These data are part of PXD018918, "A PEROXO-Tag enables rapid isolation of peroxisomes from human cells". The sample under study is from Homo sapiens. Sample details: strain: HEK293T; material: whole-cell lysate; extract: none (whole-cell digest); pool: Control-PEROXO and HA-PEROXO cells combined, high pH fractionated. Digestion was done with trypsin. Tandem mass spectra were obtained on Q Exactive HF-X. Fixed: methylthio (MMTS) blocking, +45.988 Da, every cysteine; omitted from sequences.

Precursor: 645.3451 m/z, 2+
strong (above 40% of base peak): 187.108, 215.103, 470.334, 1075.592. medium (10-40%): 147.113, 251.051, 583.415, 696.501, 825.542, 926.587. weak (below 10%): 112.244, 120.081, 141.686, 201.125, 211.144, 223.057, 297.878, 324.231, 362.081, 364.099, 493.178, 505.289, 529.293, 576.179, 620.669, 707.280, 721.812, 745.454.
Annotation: 147.113: y1, 470.334: y4, 583.415: y5, 696.501: y6, 825.542: y7, 926.587: y8, 1075.592: y9, 215.103: b2, 364.099: b3, 707.280: b6, 529.293: y9-H2O²⁺, 576.179: b5-H2O, 187.108: a2, 211.144: int LP, 223.057: int CT-CO, 251.051: int CT, 324.231: int LLP, 493.178: int CTEL
Assignment: DVCTELLPLIK
Probability correct: 99%
Chemical formula: C57H100N12O17S2
Share of listed intensity explained: 91%
Bond coverage: 7 of 10
Residues the ladder does not order: D1-V2, P8-I10